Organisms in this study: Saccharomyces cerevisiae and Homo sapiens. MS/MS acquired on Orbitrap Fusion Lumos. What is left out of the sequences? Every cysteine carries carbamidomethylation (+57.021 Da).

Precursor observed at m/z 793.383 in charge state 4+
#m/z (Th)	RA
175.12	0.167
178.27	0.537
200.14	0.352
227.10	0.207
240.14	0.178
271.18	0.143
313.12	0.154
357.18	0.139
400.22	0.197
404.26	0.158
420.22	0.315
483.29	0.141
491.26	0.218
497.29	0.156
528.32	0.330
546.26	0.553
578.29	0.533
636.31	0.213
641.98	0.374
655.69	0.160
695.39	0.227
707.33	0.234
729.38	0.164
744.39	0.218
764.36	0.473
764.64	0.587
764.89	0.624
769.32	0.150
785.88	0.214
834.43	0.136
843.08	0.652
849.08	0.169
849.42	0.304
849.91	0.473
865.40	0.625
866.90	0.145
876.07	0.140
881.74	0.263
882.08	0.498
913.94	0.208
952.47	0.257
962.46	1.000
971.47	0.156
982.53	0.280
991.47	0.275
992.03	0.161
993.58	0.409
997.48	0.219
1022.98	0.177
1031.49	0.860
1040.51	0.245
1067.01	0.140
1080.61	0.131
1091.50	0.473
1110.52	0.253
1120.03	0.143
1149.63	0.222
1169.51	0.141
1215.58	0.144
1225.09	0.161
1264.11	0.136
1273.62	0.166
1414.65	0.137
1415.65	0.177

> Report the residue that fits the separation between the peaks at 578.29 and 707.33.
With a residue mass of 129.04, glutamate (E) matches the gap of 129.04.

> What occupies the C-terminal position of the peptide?
R (arginine).

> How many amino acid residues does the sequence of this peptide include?
The peptide has 30 residues.

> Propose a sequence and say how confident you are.
AKAEKPPLSASS(ph)PQQRPPEPETGESAGTSR
Confidence: 90%
Not ruled out: AKAEKPPLSAS(ph)SPQQRPPEPETGESAGTSR (5%)
The peaks do not settle the modification site.

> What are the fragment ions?
175.12: y1, 200.14: b2, 227.10: internal PE, 271.18: b3, 400.22: b4, 420.22: y4, 491.26: y5, 497.29: b10 2+, 528.32: b5, 546.26: y11 2+, 578.29: y6, 641.98: y18 3+, 707.33: y7, 764.36: y8, 785.88: y15 2+, 849.91: y16 2+, 865.40: y9, 881.74: y25 3+, 882.08: y25 3+ iso1, 913.94: y17 2+, 962.46: y18 2+, 993.58: b10, 1040.51: b19 2+, 1080.61: b11, 1091.50: y11, 1149.63: b12-H3PO4, 1414.65: y14, 1415.65: y14 iso1

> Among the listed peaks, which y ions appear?
y1, y4, y5, y6, y7, y8, y9, y11, y14, y15, y16, y17, y18 and y25.